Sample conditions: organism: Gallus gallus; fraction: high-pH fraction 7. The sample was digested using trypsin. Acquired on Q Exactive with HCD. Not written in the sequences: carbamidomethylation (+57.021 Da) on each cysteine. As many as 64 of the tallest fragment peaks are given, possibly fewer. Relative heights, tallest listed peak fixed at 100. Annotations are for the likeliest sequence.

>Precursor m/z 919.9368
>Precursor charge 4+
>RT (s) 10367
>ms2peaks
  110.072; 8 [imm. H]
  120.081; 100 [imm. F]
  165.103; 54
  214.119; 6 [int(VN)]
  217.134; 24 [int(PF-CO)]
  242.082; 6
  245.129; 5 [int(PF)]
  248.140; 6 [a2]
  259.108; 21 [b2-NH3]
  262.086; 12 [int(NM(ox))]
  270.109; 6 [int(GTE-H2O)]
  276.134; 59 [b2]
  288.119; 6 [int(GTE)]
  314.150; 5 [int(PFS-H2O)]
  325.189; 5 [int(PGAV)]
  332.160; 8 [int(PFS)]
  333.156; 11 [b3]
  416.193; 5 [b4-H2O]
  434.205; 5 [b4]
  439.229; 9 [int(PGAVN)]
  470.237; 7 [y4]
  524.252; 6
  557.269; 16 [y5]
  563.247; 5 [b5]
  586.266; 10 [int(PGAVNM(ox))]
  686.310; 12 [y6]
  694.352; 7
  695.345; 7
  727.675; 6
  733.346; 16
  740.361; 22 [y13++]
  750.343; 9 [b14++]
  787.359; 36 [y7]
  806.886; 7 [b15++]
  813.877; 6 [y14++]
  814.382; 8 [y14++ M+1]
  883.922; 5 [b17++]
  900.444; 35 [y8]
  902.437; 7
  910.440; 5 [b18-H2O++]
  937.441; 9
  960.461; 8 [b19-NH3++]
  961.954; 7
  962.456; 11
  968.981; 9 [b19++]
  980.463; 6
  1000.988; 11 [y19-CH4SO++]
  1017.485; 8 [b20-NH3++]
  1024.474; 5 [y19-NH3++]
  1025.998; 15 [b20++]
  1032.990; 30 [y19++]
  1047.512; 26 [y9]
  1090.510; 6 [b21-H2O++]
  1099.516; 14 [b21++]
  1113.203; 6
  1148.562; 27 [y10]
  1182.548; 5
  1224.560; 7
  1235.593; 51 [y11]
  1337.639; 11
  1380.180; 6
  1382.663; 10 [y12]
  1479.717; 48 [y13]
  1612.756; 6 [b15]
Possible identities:
* FQGTELDQGLESGHIPGAVNM(ox)PFSTFLTESGHEK	very high
PTMs: oxidation on M21; Elemental formula: C161H242N42O55S; Mass error: +0.8 ppm; Cleavages seen: 19 of 33; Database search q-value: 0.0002; Protein: Thiosulfate sulfurtransferase (TST, P25324); Residues: 187-220